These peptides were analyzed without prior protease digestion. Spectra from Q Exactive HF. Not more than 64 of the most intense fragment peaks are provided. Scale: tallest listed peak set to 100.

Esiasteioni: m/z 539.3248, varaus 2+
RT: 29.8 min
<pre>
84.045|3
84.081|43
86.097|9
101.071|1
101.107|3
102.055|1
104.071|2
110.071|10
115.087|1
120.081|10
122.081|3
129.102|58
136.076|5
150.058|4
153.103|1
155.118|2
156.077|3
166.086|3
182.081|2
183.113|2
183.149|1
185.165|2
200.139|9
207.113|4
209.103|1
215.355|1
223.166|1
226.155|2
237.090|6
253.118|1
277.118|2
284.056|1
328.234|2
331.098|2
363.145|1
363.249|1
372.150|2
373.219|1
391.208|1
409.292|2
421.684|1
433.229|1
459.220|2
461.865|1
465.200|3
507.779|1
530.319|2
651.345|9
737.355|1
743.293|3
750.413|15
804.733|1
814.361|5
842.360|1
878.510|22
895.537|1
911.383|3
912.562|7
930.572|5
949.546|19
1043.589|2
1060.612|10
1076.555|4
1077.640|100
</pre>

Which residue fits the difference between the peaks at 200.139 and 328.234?
The gap equals 128.095 and corresponds to lysine (K), which has a residue mass of 128.095.

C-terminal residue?
Phenylalanine, written F.

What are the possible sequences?
KAKVTRVEF
Confidence: 99%

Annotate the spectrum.
1077.640 (precursor); 84.081 (immonium K-NH3); 878.510 (y7); 949.546 (y8); 750.413 (y6); 120.081 (immonium F); 651.345 (y5); 200.139 (b2); 912.562 (b8); 166.086 (y1); 84.045 (immonium E-H2O); 101.107 (a1); 328.234 (b3); 530.319 (precursor-H2O++); 183.113 (b2-NH3); 277.118 (y2-H2O); 409.292 (b4-H2O); 102.055 (immonium E); 895.537 (b8-NH3)

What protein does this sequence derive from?
Hypoxia up-regulated protein 1 (HYOU1, Q9Y4L1, Homo sapiens), residues 340 to 348.

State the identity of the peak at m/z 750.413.
m/z 750.413 is labelled y6, which refers to the last 6 residues (VTRVEF), charge 1+.

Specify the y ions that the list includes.
y1, y5, y6, y7 and y8.

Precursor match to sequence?
The error is +0.8 ppm, given a calculated m/z of 539.3244.